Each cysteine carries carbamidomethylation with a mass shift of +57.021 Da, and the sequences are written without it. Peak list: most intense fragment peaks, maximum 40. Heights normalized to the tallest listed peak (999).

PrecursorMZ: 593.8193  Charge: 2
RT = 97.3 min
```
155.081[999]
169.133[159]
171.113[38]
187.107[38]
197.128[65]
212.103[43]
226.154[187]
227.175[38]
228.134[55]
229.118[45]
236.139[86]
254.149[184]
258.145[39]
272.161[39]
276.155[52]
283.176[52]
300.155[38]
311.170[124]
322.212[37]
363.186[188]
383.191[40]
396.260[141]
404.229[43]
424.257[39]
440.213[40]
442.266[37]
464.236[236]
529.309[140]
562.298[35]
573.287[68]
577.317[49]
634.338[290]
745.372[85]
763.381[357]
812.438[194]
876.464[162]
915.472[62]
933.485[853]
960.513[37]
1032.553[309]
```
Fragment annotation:
y2 +EK: 276.155
y3 +S: 363.186
y4 +T: 464.236
y5 +L: 577.317
y6 +G: 634.338
y7 +E: 763.381
y8 +L: 876.464
y9 +G: 933.485
y10 +V: 1032.553
b2 +GP: 155.081
b3 +V: 254.149
b4 +G: 311.170
b5 +L: 424.257
y2-H2O: 258.145
y7-H2O: 745.372
y9-H2O: 915.472
b3-H2O: 236.139
a3: 226.154
a4: 283.176
a5: 396.260
int(PV-CO): 169.133
int(GL): 171.113
int(PV): 197.128
int(GLT): 272.161
int(GLE): 300.155
Sequence: GPVGLEGLTSEK
Match probability: 0.99
Theoretical neutral mass: 1185.6241 Da | Precursor error: -0.1 ppm | Explained intensity: 84% | Bond coverage: 9 of 11 | Species: Pseudomonas aeruginosa | Observed mass: 1185.624 Da | Order taken from the database: G1-P2, E11-K12

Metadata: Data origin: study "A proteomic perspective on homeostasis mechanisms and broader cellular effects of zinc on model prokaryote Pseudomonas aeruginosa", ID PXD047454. The biological material was derived from Pseudomonas aeruginosa PAO1. Conditions of this sample: material: cells; medium: M9 minimal medium; time: 16 h (mid-log phase). Peptides were generated by digestion with trypsin. The experiment used Q Exactive as its mass spectrometer.